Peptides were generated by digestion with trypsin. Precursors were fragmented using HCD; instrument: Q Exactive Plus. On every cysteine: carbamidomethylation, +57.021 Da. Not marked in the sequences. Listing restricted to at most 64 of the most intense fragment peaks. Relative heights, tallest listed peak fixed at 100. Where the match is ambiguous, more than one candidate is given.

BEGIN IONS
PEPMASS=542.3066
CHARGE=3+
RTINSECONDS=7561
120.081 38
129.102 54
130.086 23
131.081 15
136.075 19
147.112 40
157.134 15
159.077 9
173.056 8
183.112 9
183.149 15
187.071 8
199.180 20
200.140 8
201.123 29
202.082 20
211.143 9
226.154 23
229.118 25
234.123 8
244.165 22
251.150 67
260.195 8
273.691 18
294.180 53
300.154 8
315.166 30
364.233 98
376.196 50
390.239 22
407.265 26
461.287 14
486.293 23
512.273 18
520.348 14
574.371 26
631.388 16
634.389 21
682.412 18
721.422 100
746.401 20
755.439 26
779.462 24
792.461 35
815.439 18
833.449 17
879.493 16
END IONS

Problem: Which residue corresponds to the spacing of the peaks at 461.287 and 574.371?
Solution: The spacing comes out at 113.084. That corresponds to leucine or isoleucine (L/I), residue mass 113.084.

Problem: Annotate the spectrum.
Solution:
120.081 → F immonium
129.102 → y1-H2O
130.086 → y1-NH3
131.081 → int(SA-CO)
147.112 → y1
159.077 → int(SA)
173.056 → int(GD)
183.149 → int(LP-CO)
202.082 → int(SN)
211.143 → int(LP)
251.150 → b2
294.180 → y2
315.166 → int(SNL)
364.233 → b3
390.239 → y3-NH3
407.265 → y3
461.287 → b4
520.348 → y4
574.371 → b5
631.388 → b6
634.389 → y5
721.422 → y6
792.461 → y7
815.439 → b8-H2O
833.449 → b8
879.493 → y8

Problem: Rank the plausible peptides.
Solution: {"LHLPIGDSASNLLFK": 0.99}

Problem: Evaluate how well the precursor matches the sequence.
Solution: Calculated m/z: 542.3068; error: -0.3 ppm.

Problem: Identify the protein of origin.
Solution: CTP synthase 2 (CTPS2, Q9NRF8), residues 270 to 284.

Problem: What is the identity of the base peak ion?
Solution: The ion observed at m/z 721.422 is y6. It represents the last 6 residues (SNLLFK), charge 1+.

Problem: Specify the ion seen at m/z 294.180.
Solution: Assignment for m/z 294.180: y2, i.e. the last 2 residues (FK), charge 1+.